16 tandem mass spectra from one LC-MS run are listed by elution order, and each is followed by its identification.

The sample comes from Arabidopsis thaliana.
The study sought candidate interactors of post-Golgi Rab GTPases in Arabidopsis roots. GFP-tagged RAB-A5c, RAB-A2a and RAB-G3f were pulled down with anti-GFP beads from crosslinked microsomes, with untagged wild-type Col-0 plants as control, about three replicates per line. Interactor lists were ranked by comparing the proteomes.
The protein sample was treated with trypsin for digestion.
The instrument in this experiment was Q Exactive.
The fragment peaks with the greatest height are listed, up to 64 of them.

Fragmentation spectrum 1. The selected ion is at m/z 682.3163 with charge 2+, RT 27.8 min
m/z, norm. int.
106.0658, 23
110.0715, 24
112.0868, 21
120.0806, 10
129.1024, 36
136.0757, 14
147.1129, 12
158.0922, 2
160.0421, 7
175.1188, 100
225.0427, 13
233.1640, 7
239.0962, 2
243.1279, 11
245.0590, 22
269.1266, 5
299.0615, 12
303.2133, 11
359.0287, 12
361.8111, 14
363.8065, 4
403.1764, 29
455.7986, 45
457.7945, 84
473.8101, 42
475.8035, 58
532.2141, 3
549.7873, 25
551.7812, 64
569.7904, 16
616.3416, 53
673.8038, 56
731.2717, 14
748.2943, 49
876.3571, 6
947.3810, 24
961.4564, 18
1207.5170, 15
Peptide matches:
1. RMDETDQAIER: confident
Fragment ions:
112.09: imm. R-NH3
158.09: y1-NH3
175.12: y1
403.18: b3
532.21: b4
616.34: y5
673.80: precursor-NH3^2
731.27: b6-NH3
748.29: b6
876.36: b7
947.38: b8
961.46: y8
1207.52: y10

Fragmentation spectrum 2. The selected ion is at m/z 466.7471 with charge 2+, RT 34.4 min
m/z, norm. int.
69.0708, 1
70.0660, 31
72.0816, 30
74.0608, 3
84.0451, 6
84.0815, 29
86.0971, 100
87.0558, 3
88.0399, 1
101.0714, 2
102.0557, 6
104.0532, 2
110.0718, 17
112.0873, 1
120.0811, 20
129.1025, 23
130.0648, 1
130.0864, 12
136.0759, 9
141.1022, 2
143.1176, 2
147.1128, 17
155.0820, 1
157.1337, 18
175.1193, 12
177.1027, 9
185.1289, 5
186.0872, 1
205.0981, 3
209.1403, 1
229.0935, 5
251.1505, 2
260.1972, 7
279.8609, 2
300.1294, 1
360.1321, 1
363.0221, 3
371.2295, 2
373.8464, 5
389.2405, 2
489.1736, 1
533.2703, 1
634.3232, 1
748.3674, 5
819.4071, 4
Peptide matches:
1. LANNMELK: confident
Fragment ions:
84.05: imm. E-H2O
84.08: imm. K-NH3
86.10: imm. L/I
87.06: imm. N
102.06: imm. E
104.05: imm. M
129.10: y1-H2O
130.09: y1-NH3
147.11: y1
157.13: a2
185.13: b2
186.09: internal-AN
229.09: internal-NN
260.20: y2
300.13: internal-ANN
360.13: internal-NNM
371.23: y3-H2O
389.24: y3
489.17: internal-NNME
634.32: y5
748.37: y6
819.41: y7

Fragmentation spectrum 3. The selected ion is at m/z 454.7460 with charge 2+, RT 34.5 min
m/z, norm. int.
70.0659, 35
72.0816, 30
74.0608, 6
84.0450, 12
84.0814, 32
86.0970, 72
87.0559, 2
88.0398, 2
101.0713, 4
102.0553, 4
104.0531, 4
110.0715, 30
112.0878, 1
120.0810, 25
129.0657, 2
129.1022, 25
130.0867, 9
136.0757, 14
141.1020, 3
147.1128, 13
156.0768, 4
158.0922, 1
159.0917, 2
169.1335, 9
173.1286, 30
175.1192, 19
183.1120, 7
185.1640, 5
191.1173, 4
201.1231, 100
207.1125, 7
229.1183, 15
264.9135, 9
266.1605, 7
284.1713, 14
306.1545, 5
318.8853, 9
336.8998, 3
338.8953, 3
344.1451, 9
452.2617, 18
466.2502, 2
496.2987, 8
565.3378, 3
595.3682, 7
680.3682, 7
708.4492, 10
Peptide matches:
1. DLDLPAHK: confident
Fragment ions:
70.07: imm. P
84.08: imm. K-NH3
86.10: imm. L/I
88.04: a1
110.07: imm. H
129.10: y1-H2O
130.09: y1-NH3
147.11: y1
201.12: a2
229.12: b2
266.16: y2-H2O
284.17: y2
306.15: internal-PAH
344.15: b3
452.26: y4
680.37: y6

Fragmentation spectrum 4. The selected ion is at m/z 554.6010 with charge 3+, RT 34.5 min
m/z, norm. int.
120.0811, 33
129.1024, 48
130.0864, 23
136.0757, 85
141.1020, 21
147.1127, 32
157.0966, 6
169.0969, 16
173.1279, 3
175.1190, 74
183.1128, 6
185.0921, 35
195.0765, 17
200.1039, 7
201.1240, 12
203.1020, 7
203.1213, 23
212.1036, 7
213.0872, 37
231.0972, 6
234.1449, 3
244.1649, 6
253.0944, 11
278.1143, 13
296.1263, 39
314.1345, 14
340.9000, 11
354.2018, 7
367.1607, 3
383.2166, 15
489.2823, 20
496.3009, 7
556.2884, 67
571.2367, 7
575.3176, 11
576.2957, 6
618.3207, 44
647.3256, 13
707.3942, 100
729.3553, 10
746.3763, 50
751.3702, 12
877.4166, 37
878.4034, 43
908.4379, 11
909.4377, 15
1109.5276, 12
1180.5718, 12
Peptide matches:
1. DPTAPAGETDPNLHAR: confident
Fragment ions:
175.12: y1
185.09: a2
195.08: b2-H2O
213.09: b2
296.13: b3-H2O
314.13: b3
354.20: y6^2
367.16: b4-H2O
383.22: y3
496.30: y4
571.24: internal-PAGETD
707.39: y6
1109.53: y10
1180.57: y11

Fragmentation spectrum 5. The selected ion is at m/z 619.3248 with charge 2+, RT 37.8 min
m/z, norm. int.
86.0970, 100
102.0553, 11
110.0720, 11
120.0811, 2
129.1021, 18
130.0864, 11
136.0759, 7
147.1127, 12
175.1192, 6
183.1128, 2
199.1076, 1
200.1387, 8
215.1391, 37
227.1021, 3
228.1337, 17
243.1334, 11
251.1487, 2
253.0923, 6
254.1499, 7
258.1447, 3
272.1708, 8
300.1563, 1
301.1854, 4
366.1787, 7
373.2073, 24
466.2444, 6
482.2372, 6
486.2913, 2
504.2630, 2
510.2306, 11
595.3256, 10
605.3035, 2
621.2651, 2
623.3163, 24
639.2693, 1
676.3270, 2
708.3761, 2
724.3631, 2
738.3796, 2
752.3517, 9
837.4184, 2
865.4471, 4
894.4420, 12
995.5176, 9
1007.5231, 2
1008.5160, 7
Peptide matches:
1. LEGSIDHLPEK: confident
Fragment ions:
86.10: imm. L/I
102.06: imm. E
110.07: imm. H
129.10: y1-H2O
130.09: y1-NH3
147.11: y1
199.11: internal-PE-CO
215.14: a2
227.10: internal-PE
243.13: b2
251.15: internal-HL
253.09: internal-DH
258.14: y2-H2O
300.16: b3
366.18: internal-IDH
373.21: y3
486.29: y4
724.36: a7
738.38: y6
752.35: b7
865.45: b8
995.52: y9

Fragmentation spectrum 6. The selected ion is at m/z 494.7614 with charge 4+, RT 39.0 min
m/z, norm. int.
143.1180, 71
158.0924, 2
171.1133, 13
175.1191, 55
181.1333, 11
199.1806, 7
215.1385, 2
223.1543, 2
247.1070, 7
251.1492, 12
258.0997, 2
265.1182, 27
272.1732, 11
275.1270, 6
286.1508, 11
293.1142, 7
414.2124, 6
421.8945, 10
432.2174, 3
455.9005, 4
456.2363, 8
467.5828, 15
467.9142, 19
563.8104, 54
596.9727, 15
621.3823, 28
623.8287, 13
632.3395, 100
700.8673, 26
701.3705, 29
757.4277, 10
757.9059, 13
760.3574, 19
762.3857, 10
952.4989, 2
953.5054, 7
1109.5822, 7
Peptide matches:
1. GLEYLHHGYERPVIHR: probable
Fragment ions:
143.12: a2
158.09: y1-NH3
171.11: b2
175.12: y1
223.15: internal-LH-CO
251.15: internal-LH
265.12: internal-EY-CO
275.13: internal-HH
286.15: internal-ER
293.11: internal-EY
414.21: internal-YLH
421.89: y10^3
467.58: y11^3
467.91: y11^3 isotope
563.81: y9^2
621.38: y5
623.83: y10-NH3^2
632.34: y10^2
700.87: y11^2
701.37: y11^2 isotope
1109.58: y9-NH3

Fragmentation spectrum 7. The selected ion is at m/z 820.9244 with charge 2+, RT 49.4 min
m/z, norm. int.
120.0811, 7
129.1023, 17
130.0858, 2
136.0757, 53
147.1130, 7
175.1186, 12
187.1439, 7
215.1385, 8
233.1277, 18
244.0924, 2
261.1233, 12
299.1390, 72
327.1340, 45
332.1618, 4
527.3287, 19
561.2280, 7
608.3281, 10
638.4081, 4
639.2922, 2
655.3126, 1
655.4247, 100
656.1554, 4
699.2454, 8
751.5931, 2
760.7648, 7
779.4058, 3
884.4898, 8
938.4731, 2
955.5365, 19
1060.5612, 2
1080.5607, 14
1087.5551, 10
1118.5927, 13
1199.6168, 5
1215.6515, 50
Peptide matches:
1. YYVPYANDPAAIRK: confident
Fragment ions:
129.10: y1-H2O
130.09: y1-NH3
136.08: imm. Y
147.11: y1
233.13: internal-PY-CO
261.12: internal-PY
299.14: a2
327.13: b2
332.16: internal-PYA
561.23: internal-PYAND
608.33: y11^2
655.42: y6
884.49: y8
955.54: y9
1118.59: y10
1215.65: y11

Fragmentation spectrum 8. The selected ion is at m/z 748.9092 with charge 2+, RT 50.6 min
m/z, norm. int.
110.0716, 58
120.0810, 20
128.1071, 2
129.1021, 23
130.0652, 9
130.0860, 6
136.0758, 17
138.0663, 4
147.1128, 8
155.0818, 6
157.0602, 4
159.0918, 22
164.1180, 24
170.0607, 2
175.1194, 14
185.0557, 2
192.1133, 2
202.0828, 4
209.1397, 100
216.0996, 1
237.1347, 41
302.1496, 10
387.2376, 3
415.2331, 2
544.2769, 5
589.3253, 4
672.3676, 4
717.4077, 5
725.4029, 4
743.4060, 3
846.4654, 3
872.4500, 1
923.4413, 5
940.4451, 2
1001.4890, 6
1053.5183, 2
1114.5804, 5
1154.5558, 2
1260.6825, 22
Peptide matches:
1. HVPGFIEKAEELK: probable
Fragment ions:
110.07: imm. H
120.08: imm. F
129.10: y1-H2O
130.09: y1-NH3
147.11: y1
155.08: internal-PG
209.14: a2
237.13: b2
302.15: internal-PGF
415.23: internal-PGFI
544.28: internal-PGFIE
589.33: y5
672.37: internal-PGFIEK
717.41: y6
846.47: y7
1260.68: y11

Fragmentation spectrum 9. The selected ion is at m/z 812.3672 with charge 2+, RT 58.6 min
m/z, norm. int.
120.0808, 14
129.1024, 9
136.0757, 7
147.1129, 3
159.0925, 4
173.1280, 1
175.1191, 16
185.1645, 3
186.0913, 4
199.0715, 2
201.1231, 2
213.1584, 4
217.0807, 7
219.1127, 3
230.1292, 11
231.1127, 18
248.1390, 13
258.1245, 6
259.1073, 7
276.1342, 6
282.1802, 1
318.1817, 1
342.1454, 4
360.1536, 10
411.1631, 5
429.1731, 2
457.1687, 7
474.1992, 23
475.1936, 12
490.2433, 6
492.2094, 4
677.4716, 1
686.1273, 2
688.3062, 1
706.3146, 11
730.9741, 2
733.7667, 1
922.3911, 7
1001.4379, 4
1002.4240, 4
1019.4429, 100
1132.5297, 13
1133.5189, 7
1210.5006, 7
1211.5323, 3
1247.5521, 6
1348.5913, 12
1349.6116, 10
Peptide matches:
1. QFTDIPSESEWER: confident
Fragment ions:
120.08: imm. F
159.09: imm. W
175.12: y1
199.07: internal-TD-H2O
217.08: internal-TD
248.14: a2
258.12: b2-H2O
259.11: b2-NH3
276.13: b2
360.15: b3-NH3
474.20: b4-H2O
490.24: y3
492.21: b4
688.31: y5-H2O
706.31: y5
922.39: y7
1001.44: y8-H2O
1002.42: y8-NH3
1019.44: y8
1132.53: y9
1247.55: y10
1348.59: y11

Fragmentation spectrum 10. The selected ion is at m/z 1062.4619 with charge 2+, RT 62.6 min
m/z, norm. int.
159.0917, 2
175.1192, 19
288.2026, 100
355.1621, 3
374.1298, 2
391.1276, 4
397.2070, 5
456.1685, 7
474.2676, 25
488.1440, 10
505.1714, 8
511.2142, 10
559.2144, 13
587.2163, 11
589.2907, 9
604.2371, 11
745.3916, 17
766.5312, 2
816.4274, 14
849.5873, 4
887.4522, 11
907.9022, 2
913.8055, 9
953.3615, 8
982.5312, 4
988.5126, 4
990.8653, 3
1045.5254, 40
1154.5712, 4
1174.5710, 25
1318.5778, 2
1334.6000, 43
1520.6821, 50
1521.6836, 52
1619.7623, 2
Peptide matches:
1. MGSDNVWC[Carbamidomethyl]EGTAAGVDADLR: confident
Fragment ions:
159.09: imm. W
175.12: y1
288.20: y2
374.13: internal-GSDN
391.13: b4
474.27: y4
488.14: b5-NH3
505.17: b5
587.22: b6-NH3
589.29: y5
604.24: b6
745.39: y7
816.43: y8
887.45: y9
988.51: y10
1045.53: y11
1174.57: y12
1334.60: y13
1520.68: y14
1521.68: y14 isotope
1619.76: y15

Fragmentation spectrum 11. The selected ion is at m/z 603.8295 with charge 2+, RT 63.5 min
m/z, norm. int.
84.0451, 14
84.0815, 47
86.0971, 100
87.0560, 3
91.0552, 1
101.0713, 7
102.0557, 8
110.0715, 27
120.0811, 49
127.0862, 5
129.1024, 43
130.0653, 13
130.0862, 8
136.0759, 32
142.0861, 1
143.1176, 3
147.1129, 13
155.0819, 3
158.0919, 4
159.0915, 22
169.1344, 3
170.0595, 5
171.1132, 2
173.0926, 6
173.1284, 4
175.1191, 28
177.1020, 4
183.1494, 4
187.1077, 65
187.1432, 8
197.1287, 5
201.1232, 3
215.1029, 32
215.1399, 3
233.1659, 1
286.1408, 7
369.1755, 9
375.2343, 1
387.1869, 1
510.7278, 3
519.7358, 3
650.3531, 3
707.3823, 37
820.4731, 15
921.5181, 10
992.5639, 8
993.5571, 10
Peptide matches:
1. DVATLGFQSLR: confident
Fragment ions:
84.05: imm. Q-NH3
86.10: imm. L/I
101.07: imm. Q
120.08: imm. F
143.12: internal-VA-CO
155.08: internal-AT-H2O
158.09: y1-NH3
171.11: internal-VA
173.09: internal-AT
173.13: internal-SL-CO
175.12: y1
187.11: a2
187.14: internal-TL-CO
197.13: internal-TL-H2O
201.12: internal-SL
215.10: b2
215.14: internal-TL
286.14: b3
369.18: b4-H2O
375.23: y3
387.19: b4
650.35: y5
707.38: y6
820.47: y7
921.52: y8
992.56: y9

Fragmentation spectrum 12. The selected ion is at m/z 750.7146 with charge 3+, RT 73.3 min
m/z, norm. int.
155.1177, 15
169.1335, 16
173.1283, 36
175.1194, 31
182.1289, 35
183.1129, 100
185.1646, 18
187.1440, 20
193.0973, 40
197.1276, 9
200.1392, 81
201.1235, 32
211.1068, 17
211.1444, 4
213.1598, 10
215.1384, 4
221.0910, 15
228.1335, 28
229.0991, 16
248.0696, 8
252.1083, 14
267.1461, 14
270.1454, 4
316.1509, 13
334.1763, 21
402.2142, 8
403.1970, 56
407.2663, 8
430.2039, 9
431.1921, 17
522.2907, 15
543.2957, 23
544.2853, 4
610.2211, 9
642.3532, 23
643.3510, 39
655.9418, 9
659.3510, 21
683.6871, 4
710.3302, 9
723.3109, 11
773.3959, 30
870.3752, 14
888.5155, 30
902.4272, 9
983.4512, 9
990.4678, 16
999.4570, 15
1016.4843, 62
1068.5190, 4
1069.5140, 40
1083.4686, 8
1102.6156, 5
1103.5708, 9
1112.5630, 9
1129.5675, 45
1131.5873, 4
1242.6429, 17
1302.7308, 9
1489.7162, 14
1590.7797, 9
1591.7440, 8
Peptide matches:
1. QVGYIVTSC[Carbamidomethyl]LLNENHDFLK: confident
Fragment ions:
173.13: internal-VT-CO
183.11: internal-VT-H2O
185.16: internal-IV-CO
193.10: internal-GY-CO
200.14: a2
201.12: internal-VT
211.11: b2-NH3
213.16: internal-IV
221.09: internal-GY
228.13: b2
248.07: internal-SC[Carbamidomethyl]
252.11: internal-NH
267.15: b3-H2O
334.18: internal-GYI
407.27: y3
430.20: b4-H2O
431.19: b4-NH3
522.29: y4
543.30: b5-H2O
544.29: b5-NH3
642.35: b6-H2O
643.35: b6-NH3
659.35: y5
773.40: y6
902.43: y7
990.47: b9-H2O
999.46: y8-NH3
1016.48: y8
1103.57: b10-H2O
1129.57: y9
1242.64: y10
1489.72: y12
1590.78: y13

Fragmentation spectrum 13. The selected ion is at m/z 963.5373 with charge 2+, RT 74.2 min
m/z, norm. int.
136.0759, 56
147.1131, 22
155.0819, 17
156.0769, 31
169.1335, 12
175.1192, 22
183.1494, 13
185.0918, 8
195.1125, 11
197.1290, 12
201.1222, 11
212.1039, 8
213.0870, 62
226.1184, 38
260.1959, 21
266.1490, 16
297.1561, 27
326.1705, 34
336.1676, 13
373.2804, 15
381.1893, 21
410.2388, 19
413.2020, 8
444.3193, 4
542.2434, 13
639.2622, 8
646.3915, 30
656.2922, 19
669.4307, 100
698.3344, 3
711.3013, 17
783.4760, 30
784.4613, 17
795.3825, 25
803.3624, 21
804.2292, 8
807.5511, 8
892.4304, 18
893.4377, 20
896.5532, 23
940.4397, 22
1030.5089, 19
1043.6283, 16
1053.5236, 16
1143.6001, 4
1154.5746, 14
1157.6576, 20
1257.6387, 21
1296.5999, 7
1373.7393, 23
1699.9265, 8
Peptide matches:
1. KVPDLSENFINPGAALLK: confident
Fragment ions:
147.11: y1
226.12: internal-PGA
260.20: y2
297.16: internal-PGAA
326.17: internal-PDL
373.28: y3
410.24: internal-PGAAL
413.20: internal-PDLS
444.32: y4
542.24: internal-PDLSE
669.43: y7
783.48: y8
896.55: y9
1030.51: b9
1043.63: y10
1143.60: b10
1157.66: y11
1257.64: b11
1373.74: y13

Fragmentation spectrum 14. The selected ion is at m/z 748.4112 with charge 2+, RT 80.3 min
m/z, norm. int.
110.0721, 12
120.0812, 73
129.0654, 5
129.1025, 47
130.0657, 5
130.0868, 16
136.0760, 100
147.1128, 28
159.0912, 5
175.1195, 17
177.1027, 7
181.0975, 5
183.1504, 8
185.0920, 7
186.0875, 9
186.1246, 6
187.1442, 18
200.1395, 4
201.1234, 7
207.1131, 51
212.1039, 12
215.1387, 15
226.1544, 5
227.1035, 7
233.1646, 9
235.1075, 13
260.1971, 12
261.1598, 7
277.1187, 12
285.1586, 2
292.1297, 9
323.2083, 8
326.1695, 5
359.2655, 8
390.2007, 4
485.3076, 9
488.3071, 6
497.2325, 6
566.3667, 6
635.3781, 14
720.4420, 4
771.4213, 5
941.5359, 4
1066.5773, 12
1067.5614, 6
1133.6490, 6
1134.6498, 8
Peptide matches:
1. AYQTANVLFEVLK: confident
Fragment ions:
120.08: imm. F
129.10: y1-H2O
130.09: y1-NH3
136.08: imm. Y
147.11: y1
186.09: internal-AN
207.11: a2
233.16: internal-LF-CO
235.11: b2
260.20: y2
261.16: internal-LF
277.12: internal-FE
292.13: internal-YQ
359.27: y3
390.20: internal-LFE
488.31: y4
635.38: y5
1133.65: y10
1134.65: y10 isotope

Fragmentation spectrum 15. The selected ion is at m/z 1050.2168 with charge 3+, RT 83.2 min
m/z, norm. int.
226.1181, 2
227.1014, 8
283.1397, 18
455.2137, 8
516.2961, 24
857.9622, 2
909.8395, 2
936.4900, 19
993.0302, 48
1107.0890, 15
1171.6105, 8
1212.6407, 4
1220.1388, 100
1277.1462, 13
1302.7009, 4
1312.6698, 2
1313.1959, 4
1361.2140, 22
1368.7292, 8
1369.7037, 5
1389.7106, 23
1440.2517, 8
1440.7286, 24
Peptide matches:
1. GVITGPANPEIDISAGNLLEEGSLREPLMR: probable
Fragment ions:
226.12: internal-GPA
283.14: internal-PAN
455.21: internal-PEID
516.30: y4
936.49: b10
993.03: y18^2
1107.09: y20^2
1171.61: y21^2
1220.14: y22^2
1277.15: y23^2
1312.67: y24^2
1361.21: y25^2
1389.71: y26^2
1440.25: y27^2

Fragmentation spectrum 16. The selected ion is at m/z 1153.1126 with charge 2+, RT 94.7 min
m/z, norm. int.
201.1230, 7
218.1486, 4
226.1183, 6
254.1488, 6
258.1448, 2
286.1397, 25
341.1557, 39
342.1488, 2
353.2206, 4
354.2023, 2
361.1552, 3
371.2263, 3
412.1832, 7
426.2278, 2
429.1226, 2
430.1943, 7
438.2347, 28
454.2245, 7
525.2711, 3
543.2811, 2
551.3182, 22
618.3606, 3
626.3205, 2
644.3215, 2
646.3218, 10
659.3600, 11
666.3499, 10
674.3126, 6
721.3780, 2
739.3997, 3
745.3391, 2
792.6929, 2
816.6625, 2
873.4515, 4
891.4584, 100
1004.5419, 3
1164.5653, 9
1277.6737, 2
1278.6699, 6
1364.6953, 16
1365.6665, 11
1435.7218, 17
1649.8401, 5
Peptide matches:
1. GDLISGLTIASLC[Carbamidomethyl]IPQDIGYAK: confident
Fragment ions:
201.12: y2-NH3
218.15: y2
226.12: internal-PQ
258.14: a3
286.14: b3
361.16: internal-SLC[Carbamidomethyl]
371.23: internal-LISG
438.23: y4
525.27: b6-H2O
543.28: b6
551.32: y5
666.35: y6
674.31: internal-PQDIGY
739.40: b8-H2O
873.45: y8-H2O
891.46: y8
1004.54: y9
1164.57: y10
1277.67: y11
1364.70: y12
1435.72: y13
1649.84: y15